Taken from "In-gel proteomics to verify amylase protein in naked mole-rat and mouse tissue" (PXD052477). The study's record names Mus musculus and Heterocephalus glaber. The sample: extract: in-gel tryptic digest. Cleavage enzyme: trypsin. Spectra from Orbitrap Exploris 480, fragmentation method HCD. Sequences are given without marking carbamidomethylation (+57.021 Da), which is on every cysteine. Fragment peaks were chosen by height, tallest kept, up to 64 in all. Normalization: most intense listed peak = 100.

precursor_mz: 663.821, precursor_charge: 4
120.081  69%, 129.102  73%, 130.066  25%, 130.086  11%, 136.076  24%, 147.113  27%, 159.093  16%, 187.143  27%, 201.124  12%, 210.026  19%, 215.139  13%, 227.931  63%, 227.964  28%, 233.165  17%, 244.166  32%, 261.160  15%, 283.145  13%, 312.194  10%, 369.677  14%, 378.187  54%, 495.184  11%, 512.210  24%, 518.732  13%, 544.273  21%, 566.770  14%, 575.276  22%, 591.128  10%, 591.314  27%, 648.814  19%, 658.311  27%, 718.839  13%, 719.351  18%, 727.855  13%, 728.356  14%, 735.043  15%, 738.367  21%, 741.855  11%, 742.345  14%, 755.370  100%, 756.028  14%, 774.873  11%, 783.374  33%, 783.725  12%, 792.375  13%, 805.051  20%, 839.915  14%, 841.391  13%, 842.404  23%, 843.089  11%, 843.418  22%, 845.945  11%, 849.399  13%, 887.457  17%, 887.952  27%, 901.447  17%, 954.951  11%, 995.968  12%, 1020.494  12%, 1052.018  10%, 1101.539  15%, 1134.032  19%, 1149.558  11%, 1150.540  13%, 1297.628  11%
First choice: FN(+0.98)GGGHINHTIFWTNLSPNGGGEPK
ID confidence: high, 85%
Next best: FNGGGHIN(+0.98)HTIFWTNLSPNGGGEPK (very low, 5%)
Same sequence; the site is what is uncertain.
PTMs: deamidation on N2 | Calculated mass: 2651.2517 Da | Matched intensity: 55% | Bonds covered: 12 of 24 | Species: Heterocephalus glaber | Residues the ladder does not order: F1-T10, G20-E23
Peak labels (first sequence):
y1 +K: 147.113
y2 +P: 244.166
y6: 544.273
y7 +N: 658.311
y8 +P: 755.370
y8++: 378.187
y9 +S: 842.404
b10++: 518.732
b11 +I: 1149.558
b11++: 575.276
b12++ +F: 648.814
b13++ +W: 741.855
b14++ +T: 792.375
b15++ +N: 849.399
y1-H2O: 129.102
y1-NH3: 130.086
y8-NH3++: 369.677
y20-NH3++: 1101.539
b11-NH3++: 566.770
b14-H2O++: 783.374
TI-CO internal: 187.143
LS internal: 201.124
TI internal: 215.139
IF-CO internal: 233.165
IF internal: 261.160
PNGGGE internal: 512.210
imm(F): 120.081
imm(W): 159.093